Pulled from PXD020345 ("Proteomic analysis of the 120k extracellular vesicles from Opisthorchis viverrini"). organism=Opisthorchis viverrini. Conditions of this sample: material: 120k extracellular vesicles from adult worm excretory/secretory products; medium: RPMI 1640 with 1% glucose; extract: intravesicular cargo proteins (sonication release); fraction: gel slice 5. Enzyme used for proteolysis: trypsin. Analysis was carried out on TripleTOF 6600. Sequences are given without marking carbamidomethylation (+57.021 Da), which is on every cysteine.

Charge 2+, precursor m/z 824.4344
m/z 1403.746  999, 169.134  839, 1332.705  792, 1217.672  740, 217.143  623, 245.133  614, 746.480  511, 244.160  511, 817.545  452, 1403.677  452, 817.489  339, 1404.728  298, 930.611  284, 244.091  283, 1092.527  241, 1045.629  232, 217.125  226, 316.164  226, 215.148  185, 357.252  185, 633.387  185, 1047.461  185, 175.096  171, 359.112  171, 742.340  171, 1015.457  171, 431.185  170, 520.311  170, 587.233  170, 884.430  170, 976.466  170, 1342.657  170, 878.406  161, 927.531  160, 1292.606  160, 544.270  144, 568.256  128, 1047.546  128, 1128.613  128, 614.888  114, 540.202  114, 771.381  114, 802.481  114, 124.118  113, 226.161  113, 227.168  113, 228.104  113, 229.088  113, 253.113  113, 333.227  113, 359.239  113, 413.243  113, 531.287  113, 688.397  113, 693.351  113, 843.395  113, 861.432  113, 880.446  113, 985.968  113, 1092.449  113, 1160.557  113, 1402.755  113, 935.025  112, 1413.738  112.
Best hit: LMADGDDIALLYLPK 0.99
PTMs: none; Elemental formula: C75H122N16O23S; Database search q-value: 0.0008; Order taken from the database: L1-M2, G5-D6, P14-K15
Peak assignments: 217.143 a2, 244.091 ADG internal, 244.160 y2, 245.133 b2, 316.164 b3, 357.252 y3, 413.243 DIAL internal, 431.185 b4, 520.311 y4, 633.387 y5, 693.351 y13-H2O++, 746.480 y6, 817.545 y7, 930.611 y8, 1015.457 b10, 1045.629 y9, 1217.672 y11, 1332.705 y12, 1403.746 y13, 1404.728 b13